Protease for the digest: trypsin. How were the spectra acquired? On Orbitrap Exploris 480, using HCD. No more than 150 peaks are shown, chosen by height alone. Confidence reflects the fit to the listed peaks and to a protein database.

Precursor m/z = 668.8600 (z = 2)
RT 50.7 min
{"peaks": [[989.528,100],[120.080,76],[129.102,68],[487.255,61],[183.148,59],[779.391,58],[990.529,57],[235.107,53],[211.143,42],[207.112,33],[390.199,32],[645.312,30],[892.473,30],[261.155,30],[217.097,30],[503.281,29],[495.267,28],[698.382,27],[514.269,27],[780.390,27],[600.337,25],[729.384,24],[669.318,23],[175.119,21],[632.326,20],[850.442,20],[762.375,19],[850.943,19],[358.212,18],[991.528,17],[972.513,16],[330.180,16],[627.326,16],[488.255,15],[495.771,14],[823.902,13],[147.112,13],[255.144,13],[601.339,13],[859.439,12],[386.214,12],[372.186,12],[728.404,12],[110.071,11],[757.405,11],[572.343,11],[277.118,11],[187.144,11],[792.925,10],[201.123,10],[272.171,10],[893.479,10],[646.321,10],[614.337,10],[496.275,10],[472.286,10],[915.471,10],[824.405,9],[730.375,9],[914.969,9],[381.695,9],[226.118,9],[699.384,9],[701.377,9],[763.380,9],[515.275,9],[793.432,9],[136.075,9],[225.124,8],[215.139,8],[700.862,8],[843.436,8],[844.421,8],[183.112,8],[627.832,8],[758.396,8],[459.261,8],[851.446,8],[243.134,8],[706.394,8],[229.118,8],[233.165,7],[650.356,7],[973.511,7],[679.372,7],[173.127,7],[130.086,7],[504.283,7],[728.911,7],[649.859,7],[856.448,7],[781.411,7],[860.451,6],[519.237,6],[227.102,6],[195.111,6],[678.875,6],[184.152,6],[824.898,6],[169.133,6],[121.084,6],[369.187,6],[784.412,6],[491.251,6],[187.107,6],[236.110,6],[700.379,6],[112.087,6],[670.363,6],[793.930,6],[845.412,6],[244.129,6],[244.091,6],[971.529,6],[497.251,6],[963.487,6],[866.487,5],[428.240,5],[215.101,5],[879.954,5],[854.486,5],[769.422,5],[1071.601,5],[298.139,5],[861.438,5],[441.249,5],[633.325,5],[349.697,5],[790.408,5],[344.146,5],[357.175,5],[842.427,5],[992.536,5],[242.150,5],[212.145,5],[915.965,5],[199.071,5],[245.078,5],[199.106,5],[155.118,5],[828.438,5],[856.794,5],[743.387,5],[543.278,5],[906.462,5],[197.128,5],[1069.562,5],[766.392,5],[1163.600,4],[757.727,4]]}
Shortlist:
  FSIPLFEIENK | high
PTMs: none; Calculated monoisotopic mass: 1335.7075 Da; Share of listed intensity explained: 48%; Backbone bonds with an ion: 9 of 10; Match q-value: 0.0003; Observed mass: 1335.705 Da
Fragment ions: 147.112 y1; 261.155 y2; 390.199 y3; 503.281 y4; 632.326 y5; 779.391 y6; 892.473 y7; 989.528 y8; 495.267 y8 2+; 235.107 b2; 129.102 y1-H2O; 130.086 y1-NH3; 244.129 y2-NH3; 372.186 y3-H2O; 217.097 b2-H2O; 330.180 b3-H2O; 207.112 a2; 357.175 int. IEN; 358.212 int. PLF; 487.255 int. PLFE; 600.337 int. PLFEI; 729.384 int. PLFEIE; 120.080 Imm-F; 121.084 Imm-F isotope; 236.110 b2 isotope; 488.255 int. PLFE isotope; 495.771 y8 2+ isotope; 496.275 y8 2+ 2nd isotope; 504.283 y4 isotope; 601.339 int. PLFEI isotope; 633.325 y5 isotope; 780.390 y6 isotope; 893.479 y7 isotope; 990.529 y8 isotope; 991.528 y8 2nd isotope; 992.536 y8 3rd isotope